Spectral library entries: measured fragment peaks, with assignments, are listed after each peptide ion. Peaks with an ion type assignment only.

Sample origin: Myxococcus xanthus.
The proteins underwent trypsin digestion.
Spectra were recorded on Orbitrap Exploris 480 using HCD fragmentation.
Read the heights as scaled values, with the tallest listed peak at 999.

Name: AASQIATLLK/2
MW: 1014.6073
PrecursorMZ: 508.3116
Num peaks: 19
260.1973 173 y2
268.1649 136 int(IAT-H2O)
286.1758 79 int(IAT)
329.1819 95 int(SQI)
340.1603 103 b4-H2O
358.1717 112 b4
373.2795 118 y3
384.7523 155 y7-H2O^2+
428.2684 81 y8-H2O^2+
428.7632 197 y8-NH3^2+
463.7849 96 y9-H2O^2+
474.3282 238 y4
545.3657 778 y5
658.4506 999 y6
769.4839 219 y7-NH3
786.5132 220 y7
856.5182 86 y8-NH3
873.5403 771 y8
944.5778 90 y9
Confidence: firm, 99%

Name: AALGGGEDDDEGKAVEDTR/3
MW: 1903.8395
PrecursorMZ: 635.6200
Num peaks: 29
256.1658 50 b3
276.1667 443 y2
285.1937 15 a4
313.1872 26 b4
391.1960 36 y3
438.2326 21 y8^2+
493.7476 15 y9-H2O^2+
502.7540 16 y9^2+
520.2329 71 y4
560.2691 25 y10^2+
588.2638 82 y17^3+
617.7819 45 y11^2+
619.3010 65 y5
629.6233 16 p-H2O^3+
629.9434 24 p-NH3^3+
675.2936 77 y12^2+
690.3416 131 y6
739.8155 37 y13^2+
768.3243 86 y14^2+
796.8364 340 y15^2+
816.3430 54 y16-H2O^2+
818.4446 25 y7
825.3474 999 y16^2+
875.4558 53 y8
881.8920 180 y17^2+
917.4073 16 y18^2+
1004.4973 42 y9
1234.5553 20 y11
1349.5916 15 y12
Confidence: firm, 99%

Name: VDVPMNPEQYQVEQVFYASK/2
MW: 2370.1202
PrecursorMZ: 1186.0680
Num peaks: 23
305.1814 152 y3
314.1747 94 b3
343.1419 698 int(PMN)
442.2113 152 int(VPMN)
443.1951 60 int(DVPM)
468.2479 199 y4
615.3177 291 y5
639.2777 114 b6-NH3
656.3063 160 b6
697.2972 130 int(PMNPEQ)
714.3829 75 y6
858.4122 146 y14^2+
915.4459 121 y15^2+
971.4778 208 y8
1020.9769 141 y17-NH3^2+
1029.4897 873 y17^2+
1070.5352 155 y9
1079.0216 103 y18^2+
1198.6078 199 y10
1361.6705 376 y11
1489.7256 158 y12
1715.8354 999 y14
1829.8843 153 y15
Confidence: firm, 99%